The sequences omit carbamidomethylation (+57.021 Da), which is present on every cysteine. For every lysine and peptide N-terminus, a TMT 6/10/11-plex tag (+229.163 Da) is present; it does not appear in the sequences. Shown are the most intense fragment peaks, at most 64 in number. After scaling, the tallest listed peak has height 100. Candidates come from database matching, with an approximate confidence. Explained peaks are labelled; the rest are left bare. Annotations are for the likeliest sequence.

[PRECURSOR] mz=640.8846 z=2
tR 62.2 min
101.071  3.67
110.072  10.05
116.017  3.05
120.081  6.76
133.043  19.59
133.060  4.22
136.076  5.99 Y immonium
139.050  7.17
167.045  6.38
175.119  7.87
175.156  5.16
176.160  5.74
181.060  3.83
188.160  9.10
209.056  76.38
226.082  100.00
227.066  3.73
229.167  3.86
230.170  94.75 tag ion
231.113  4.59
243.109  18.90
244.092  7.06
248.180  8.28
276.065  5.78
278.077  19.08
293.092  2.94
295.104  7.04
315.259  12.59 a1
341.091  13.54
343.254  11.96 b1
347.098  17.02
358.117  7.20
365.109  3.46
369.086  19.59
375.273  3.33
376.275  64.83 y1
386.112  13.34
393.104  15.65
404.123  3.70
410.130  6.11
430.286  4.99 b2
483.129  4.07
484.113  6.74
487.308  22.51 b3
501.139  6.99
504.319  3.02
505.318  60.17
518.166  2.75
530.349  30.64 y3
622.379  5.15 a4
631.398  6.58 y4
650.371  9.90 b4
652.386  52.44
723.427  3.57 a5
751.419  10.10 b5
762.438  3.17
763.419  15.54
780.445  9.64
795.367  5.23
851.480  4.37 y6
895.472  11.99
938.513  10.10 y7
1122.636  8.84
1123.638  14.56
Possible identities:
1) ISGYTPGK (very high)
Mods: only the fixed ones
Formula: C53[13C]8H99N11[15N]2O16
Calculated mass: 1279.7542 Da
Matched intensity: 31%
Residues the ladder does not order: P6-G7

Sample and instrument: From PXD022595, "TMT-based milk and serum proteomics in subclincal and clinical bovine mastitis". The sample material stems from Bos taurus. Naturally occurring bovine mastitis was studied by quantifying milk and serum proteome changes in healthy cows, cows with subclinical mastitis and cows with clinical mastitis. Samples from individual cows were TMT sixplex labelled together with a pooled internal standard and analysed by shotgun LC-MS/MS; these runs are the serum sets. Sample conditions: material: serum. Enzyme used for proteolysis: trypsin. MS used: Q Exactive.